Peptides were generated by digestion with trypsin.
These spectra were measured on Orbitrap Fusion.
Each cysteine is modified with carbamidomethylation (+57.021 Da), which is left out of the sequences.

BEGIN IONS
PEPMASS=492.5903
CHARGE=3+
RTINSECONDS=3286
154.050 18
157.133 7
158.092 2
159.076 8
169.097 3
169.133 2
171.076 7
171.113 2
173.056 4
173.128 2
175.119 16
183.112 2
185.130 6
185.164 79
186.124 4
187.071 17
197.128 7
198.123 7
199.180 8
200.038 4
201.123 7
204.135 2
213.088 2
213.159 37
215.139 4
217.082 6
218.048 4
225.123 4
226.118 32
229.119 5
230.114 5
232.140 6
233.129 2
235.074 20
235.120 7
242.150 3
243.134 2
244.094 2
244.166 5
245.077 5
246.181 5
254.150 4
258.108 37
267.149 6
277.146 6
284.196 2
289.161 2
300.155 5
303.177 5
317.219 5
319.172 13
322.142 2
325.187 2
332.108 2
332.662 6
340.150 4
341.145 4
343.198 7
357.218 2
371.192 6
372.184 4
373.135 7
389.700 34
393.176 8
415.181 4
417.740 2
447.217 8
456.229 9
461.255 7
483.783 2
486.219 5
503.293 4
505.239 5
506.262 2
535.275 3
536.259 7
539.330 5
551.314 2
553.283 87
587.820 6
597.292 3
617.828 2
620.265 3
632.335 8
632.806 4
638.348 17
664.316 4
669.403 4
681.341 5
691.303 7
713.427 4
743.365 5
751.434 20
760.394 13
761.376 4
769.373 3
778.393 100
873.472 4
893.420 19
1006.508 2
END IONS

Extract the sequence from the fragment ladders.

The precursor at m/z 492.5903 with charge 3+ has a neutral mass of 1474.749 Da.

y ladder, starting at 19.018 for water plus a proton, read from the C-terminus:
y1 175.119: +156.101 = R
y2 232.140: +57.021 = G
y3 319.172: +87.032 = S
y4 456.229: +137.057 = H
y5 553.283: +97.054 = P
y6 681.341: +128.058 = Q
y7 778.393: +97.052 = P
y8 893.420: +115.027 = D
y9 1006.508: +113.088 = L/I
Taking the last y ion from MH+ leaves 469.25 = unidentified residues

We read the b series from the N-terminus, starting from a proton (1.007):
b2 213.159: +212.152 = perhaps L/I + V (order unknown)
b3 284.196: +71.037 = A

Joining the ladders at b 284.196 and y 1006.508: 186.06 = perhaps W, or A + D, or E + G (order unknown)

That gives [gap 212.152]A[gap 186.06]LDPQPHSGR; these steps do not settle the rest. Mass does not tell L from I, so L stands for either.

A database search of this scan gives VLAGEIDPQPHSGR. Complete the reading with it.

The gap of 212.152 is VL, calculated 212.152.
The gap of 186.06 is GE, calculated 186.064.
Whole peptide: calculated 1474.753 Da, measured 1474.749.

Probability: 99%
Marked peaks: [(157.13, "int LA-CO"), (158.09, "y1-NH3"), (159.08, "int GE-CO"), (175.12, "y1"), (185.13, "int LA"), (185.16, "a2"), (187.07, "int GE"), (198.12, "int PQ-CO"), (201.12, "int ID-CO"), (213.09, "int DP"), (213.16, "b2"), (215.14, "int EI-CO"), (225.12, "int EI-H2O"), (226.12, "int PQ"), (229.12, "int ID"), (232.14, "y2"), (235.12, "int PH"), (242.15, "int LAG"), (243.13, "int EI"), (258.11, "int AGE"), (277.15, "y5 2+"), (284.20, "b3"), (300.16, "int GEI"), (319.17, "y3"), (332.66, "y6-NH3 2+"), (341.15, "int DPQ"), (371.19, "int LAGE"), (389.70, "y7 2+"), (415.18, "int GEID"), (447.22, "y8 2+"), (456.23, "y4"), (535.28, "y5-H2O"), (536.26, "y5-NH3"), (553.28, "y5"), (664.32, "y6-NH3"), (681.34, "y6"), (778.39, "y7"), (893.42, "y8"), (1006.51, "y9")]